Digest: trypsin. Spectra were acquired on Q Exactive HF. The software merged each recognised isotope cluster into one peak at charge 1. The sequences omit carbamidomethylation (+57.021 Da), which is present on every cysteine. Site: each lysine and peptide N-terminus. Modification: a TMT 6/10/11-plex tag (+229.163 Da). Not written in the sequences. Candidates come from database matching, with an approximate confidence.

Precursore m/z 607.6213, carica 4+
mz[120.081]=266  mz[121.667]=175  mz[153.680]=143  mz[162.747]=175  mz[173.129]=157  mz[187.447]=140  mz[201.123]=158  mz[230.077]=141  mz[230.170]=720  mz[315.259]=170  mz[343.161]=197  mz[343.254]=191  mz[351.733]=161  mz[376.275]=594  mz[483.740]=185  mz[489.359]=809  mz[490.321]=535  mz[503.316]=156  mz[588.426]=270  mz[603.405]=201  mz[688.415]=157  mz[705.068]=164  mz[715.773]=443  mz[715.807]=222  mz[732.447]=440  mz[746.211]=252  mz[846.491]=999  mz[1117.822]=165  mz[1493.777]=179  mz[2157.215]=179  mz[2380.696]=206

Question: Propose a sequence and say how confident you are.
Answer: LFLENPILSLNDLQVLK
Conf.: high, 99%

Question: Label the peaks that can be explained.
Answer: imm(F) 120.081, int LS-CO 173.129, int LS 201.123, int ND 230.077, cleaved tag 230.170, a_1 315.259, int LND 343.161, b_1 343.254, y_1 376.275, y_2 489.359, b_2 490.321, y_3 588.426, b_3 603.405, b_4 732.447, b_5 846.491